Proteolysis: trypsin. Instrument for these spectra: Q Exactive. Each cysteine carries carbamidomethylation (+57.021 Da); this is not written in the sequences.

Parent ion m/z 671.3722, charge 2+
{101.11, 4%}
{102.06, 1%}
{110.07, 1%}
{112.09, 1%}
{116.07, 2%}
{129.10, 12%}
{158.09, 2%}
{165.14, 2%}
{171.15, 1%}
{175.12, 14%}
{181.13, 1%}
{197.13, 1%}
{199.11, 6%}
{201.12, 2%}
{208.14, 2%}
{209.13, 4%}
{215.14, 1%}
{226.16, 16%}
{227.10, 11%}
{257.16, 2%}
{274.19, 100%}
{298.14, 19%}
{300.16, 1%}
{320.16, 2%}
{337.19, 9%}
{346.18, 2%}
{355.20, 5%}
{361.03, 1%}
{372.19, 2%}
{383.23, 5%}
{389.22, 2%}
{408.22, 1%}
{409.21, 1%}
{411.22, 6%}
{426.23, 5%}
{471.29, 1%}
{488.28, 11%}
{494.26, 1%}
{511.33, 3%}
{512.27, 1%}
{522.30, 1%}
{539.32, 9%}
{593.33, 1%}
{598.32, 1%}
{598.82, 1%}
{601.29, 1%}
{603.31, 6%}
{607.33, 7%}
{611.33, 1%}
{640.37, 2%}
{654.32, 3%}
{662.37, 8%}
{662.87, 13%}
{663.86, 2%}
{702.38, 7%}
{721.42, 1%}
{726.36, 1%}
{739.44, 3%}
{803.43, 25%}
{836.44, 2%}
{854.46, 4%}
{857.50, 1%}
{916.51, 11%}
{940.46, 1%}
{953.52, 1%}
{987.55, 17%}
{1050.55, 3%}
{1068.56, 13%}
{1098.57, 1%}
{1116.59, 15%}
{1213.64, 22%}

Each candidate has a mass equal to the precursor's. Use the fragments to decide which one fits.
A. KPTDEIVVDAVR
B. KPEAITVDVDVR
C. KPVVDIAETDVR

It is B, KPEAITVDVDVR. Matching the b and y ions to the spectrum gives 7 for A, 21 for B and 11 for C.

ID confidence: almost certain
Peak identities: 274.19: y2, 803.43: y7, 1213.64: y11, 298.14: int(PEA), 987.55: y9, 226.16: b2, 1116.59: y10, 175.12: y1, 1068.56: b10, 662.87: precursor-NH3^2, 488.28: y4, 916.51: y8, 227.10: int(PE), 539.32: b5, 337.19: b3-H2O, 662.37: precursor-H2O^2, 702.38: y6, 607.33: y11^2, 411.22: int(PEAI), 603.31: y5, 199.11: int(PE-CO), 426.23: b4, 355.20: b3, 209.13: b2-NH3, 101.11: a1, 854.46: b8, 1050.55: b10-H2O, 739.44: b7, 511.33: a5, 640.37: b6, 257.16: y2-NH3, 208.14: b2-H2O, 389.22: y3, 201.12: int(TV), 158.09: y1-NH3, 372.19: y3-NH3, 836.44: b8-H2O, 1098.57: y10-H2O, 408.22: b4-H2O, 215.14: int(IT), 512.27: int(PEAIT), 102.06: E immonium, 409.21: b4-NH3, 953.52: b9, 112.09: R-NH3 immonium, 598.82: y11-NH3^2, 197.13: int(IT-H2O), 598.32: y11-H2O^2